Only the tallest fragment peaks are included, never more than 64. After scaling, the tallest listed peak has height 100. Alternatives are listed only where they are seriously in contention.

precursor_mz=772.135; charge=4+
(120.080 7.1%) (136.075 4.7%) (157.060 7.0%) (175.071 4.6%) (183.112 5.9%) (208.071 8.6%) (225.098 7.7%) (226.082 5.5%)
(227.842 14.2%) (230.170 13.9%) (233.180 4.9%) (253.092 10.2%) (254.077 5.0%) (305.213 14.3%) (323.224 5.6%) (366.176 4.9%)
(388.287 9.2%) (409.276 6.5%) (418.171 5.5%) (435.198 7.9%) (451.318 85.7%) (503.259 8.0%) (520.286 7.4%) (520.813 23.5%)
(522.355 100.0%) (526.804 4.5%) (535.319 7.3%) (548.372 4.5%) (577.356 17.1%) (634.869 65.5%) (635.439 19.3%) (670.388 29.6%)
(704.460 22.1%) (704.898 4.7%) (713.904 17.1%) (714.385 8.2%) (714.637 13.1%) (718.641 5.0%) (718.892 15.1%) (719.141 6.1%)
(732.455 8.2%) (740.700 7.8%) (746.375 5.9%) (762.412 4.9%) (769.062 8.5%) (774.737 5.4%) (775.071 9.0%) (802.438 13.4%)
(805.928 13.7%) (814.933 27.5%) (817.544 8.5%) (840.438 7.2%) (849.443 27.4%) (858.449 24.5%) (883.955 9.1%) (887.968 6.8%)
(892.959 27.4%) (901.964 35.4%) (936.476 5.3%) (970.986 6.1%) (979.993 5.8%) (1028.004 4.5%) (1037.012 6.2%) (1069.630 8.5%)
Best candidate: (tmtpro)-K(tmtpro)SSELDAS(ph)DSSSSSNLS(ph)LAK(tmtpro) - tentative / (tmtpro)-K(tmtpro)SSELDASDS(ph)SSSSNLS(ph)LAK(tmtpro) - doubtful / (tmtpro)-K(tmtpro)SSELDASDSS(ph)SSSNLS(ph)LAK(tmtpro) - doubtful / (tmtpro)-K(tmtpro)SSELDASDSSS(ph)SSNLS(ph)LAK(tmtpro) - doubtful
From protein: MAP/microtubule affinity-regulating kinase 3 (MARK3, P27448)
Residues: 367-386
Marked peaks, taking the likeliest candidate: int SS-H2O at 157.06, int SS at 175.07, tag ion at 305.21, y5-H3PO4 2+ at 409.28, y1 at 451.32, b4 2+ at 520.81, y2 at 522.36, b5 2+ at 577.36, b6 2+ at 634.87, y3 at 635.44, b7 2+ at 670.39, y4-H3PO4 at 704.46, b8-H3PO4 2+ at 704.90, b9-H3PO4 2+ at 762.41, y4 at 802.44, b10-H3PO4 2+ at 805.93, y5-H3PO4 at 817.54, b11-H3PO4 2+ at 849.44, b12-H3PO4 2+ at 892.96, b13-H3PO4 2+ at 936.48, b14-H3PO4 2+ at 979.99, b15-H3PO4 2+ at 1037.01

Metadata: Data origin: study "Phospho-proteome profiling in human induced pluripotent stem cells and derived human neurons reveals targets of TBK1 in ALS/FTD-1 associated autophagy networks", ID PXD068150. Sample source (organism): Homo sapiens. Recorded for this sample: method: TMTpro 18-plex, Orbitrap HCD MS2. enzyme=trypsin. Fragmentation was done with HCD.